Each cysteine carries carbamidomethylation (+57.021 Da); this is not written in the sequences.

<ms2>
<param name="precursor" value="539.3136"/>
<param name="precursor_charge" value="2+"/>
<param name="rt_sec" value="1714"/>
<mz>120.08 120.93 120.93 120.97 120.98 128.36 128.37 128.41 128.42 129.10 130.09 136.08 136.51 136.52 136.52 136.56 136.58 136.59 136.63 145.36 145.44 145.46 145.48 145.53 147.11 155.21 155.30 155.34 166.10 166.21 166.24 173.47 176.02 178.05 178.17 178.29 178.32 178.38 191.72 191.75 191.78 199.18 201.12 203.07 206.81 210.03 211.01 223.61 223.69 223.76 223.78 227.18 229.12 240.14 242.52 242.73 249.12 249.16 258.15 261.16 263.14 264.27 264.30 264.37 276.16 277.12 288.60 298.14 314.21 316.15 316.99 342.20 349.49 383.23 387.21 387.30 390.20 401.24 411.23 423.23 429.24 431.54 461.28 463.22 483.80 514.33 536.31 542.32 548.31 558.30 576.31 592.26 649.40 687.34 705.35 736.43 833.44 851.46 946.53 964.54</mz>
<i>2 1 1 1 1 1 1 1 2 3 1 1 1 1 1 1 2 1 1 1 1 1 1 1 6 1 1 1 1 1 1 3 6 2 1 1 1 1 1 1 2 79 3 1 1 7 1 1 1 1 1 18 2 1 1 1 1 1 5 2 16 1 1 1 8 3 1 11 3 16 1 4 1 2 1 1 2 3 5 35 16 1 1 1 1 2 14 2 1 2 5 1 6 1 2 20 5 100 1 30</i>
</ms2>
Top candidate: LLDSLIFEK
How sure: 99%
Precursor mass error: +0.8 ppm; Bonds covered: 8 of 8; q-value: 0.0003; Precursor neutral mass: 1076.613 Da; Stretches of unproven order: none
Peaks accounted for: 120.08 is F immonium, 129.10 is y1-H2O, 130.09 is y1-NH3, 147.11 is y1, 199.18 is a2, 201.12 is SL internal, 203.07 is DS internal, 227.18 is b2, 229.12 is LD internal, 249.12 is FE-CO internal, 258.15 is y2-H2O, 261.16 is IF internal, 276.16 is y2, 277.12 is FE internal, 298.14 is LDS-H2O internal, 314.21 is a3, 316.15 is LDS internal, 342.20 is b3, 390.20 is IFE internal, 401.24 is a4, 411.23 is b4-H2O, 423.23 is y3, 429.24 is b4, 461.28 is SLIF internal, 514.33 is a5, 536.31 is y4, 542.32 is b5, 649.40 is y5, 736.43 is y6, 833.44 is y7-H2O, 851.46 is y7, 946.53 is y8-H2O, 964.54 is y8

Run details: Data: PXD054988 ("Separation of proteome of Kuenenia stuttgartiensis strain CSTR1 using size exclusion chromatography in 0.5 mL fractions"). Species sampled: Candidatus Kuenenia stuttgartensis. Sample details: run type: fraction series; strain: CSTR1; material: cell extract; extract: size exclusion fraction F3 (0.5 mL); fraction: F3. Cleavage enzyme: trypsin. Instrument: Orbitrap Fusion, HCD.